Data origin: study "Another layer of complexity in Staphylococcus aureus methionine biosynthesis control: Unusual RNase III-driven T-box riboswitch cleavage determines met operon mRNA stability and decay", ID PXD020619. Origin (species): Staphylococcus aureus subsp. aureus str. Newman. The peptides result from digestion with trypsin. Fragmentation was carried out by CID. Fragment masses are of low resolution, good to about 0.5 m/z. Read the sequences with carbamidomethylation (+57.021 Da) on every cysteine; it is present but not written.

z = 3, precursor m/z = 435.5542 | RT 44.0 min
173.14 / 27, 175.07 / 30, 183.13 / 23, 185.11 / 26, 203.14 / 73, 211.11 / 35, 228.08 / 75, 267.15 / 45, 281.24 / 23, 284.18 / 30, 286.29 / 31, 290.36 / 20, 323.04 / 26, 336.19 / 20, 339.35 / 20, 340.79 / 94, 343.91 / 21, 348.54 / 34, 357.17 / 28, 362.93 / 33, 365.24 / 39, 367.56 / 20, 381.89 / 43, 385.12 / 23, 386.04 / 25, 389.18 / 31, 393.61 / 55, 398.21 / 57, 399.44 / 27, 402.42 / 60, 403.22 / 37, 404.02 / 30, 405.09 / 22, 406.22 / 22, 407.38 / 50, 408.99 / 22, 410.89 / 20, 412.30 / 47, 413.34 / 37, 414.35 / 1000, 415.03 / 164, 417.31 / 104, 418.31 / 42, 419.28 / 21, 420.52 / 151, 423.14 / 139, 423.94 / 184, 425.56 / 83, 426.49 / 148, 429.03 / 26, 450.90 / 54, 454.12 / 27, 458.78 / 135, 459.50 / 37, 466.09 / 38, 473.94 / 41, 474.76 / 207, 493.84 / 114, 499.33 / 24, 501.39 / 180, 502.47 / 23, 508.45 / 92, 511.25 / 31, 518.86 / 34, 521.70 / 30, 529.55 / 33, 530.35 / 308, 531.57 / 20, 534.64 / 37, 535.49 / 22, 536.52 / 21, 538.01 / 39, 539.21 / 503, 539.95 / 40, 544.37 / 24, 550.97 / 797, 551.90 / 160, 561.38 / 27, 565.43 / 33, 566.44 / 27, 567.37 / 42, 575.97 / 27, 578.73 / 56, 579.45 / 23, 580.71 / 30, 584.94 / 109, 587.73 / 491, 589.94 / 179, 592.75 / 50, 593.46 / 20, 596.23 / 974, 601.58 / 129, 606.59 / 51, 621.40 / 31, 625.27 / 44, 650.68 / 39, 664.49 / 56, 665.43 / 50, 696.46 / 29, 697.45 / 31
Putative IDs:
1. LNEWHNINEK(+8) 99%
Elemental formula: C51[13C]6H85N15[15N]2O18 | Theoretical neutral mass: 1303.6400 Da | Mass error: +0.6 ppm | Bonds covered: 5 of 9 | Protein: CamS sex pheromone cAM373 (camS, A0A0H3KHJ9) | Position in protein: 274-283 | Observed mass: 1303.641 Da
Ion assignments: 284.18 -> y2, 474.76 -> y7++, 539.21 -> y8++, 596.23 -> y9++, 228.08 -> b2, 357.17 -> b3, 340.79 -> b5++, 530.35 -> y8-H2O++